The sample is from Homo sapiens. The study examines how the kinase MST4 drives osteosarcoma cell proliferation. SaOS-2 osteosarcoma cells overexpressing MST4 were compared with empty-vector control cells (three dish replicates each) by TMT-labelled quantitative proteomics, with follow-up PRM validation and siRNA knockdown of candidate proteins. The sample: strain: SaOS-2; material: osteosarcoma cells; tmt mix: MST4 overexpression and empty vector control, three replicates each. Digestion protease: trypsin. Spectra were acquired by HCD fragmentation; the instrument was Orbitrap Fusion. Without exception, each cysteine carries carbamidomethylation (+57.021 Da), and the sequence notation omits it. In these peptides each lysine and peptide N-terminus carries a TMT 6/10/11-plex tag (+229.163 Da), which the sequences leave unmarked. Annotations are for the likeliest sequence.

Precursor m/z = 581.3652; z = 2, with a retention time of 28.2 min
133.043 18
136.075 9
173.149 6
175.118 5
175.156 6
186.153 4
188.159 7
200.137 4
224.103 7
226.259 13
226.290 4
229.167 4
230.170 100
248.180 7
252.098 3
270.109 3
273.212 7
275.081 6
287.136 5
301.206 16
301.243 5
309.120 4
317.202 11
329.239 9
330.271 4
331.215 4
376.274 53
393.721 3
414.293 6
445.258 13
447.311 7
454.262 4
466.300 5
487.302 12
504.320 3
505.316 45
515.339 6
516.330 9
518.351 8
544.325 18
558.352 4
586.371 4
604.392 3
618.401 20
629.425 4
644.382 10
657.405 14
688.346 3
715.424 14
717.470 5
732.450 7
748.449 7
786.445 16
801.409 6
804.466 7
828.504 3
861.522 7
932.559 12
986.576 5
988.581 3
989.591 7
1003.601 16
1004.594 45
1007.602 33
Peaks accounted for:
m/z 376.274: y1 +K
m/z 447.311: y2 +A
m/z 518.351: y3 +A
m/z 748.449: y5 +TE
m/z 861.522: y6 +I
m/z 301.206: b1 +A
m/z 414.293: b2 +I
m/z 515.339: b3 +T
m/z 644.382: b4 +E
m/z 715.424: b5 +A
m/z 786.445: b6 +A
m/z 273.212: a1
m/z 230.170: whole tag
Shortlist:
- AITEAAK, probability 0.98
Molecular formula: C46[13C]8H94N10[15N]2O15 | Calculated mass: 1160.7171 Da | Explained intensity: 36% | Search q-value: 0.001 | Protein's organism: Homo sapiens